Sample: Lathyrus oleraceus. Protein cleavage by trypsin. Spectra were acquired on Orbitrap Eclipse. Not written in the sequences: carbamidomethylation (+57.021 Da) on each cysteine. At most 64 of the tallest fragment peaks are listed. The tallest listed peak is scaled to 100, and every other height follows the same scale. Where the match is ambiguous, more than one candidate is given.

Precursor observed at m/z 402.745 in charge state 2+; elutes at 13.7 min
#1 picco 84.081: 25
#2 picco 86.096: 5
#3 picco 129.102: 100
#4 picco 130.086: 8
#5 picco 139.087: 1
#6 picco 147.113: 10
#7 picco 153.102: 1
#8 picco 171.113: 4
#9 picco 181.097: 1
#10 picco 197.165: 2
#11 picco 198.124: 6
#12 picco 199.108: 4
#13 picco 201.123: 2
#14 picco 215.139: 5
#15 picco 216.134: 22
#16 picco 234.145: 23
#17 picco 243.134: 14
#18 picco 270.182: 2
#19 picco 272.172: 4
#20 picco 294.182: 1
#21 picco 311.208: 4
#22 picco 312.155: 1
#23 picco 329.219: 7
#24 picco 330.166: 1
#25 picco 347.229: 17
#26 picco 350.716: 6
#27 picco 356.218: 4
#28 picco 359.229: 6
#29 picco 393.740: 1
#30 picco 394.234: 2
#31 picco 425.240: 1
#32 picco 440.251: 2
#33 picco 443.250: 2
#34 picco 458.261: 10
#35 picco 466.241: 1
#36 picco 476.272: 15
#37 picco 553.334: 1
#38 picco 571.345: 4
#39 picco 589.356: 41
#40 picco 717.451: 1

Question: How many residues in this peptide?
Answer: The peptide has 7 residues.

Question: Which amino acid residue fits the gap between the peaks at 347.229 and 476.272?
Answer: Gap 129.043: glutamate (E), residue mass 129.043.

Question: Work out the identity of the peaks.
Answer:
Imm-K-NH3: 84.081
Imm-L/I: 86.096
y1-H2O: 129.102
y1-NH3: 130.086
y1: 147.113
b2-H2O: 198.124
b2-NH3: 199.108
int LS: 201.123
int IE-CO: 215.139
b2: 216.134
y2: 234.145
int IE: 243.134
b3-H2O: 311.208
int ELS-H2O: 312.155
b3: 329.219
int ELS: 330.166
y3: 347.229
y6-NH3 2+: 350.716
int IEL: 356.218
y6 2+: 359.229
prec-H2O 2+: 393.740
prec-NH3 2+: 394.234
b4-H2O: 440.251
int IELS: 443.250
b4: 458.261
y4: 476.272
b5-H2O: 553.334
b5: 571.345
y5: 589.356
y6: 717.451

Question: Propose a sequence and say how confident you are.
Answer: SKIELSK - strong

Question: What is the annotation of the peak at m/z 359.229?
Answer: It is y6 2+ at m/z 359.229: the last 6 residues (KIELSK), charge 2+.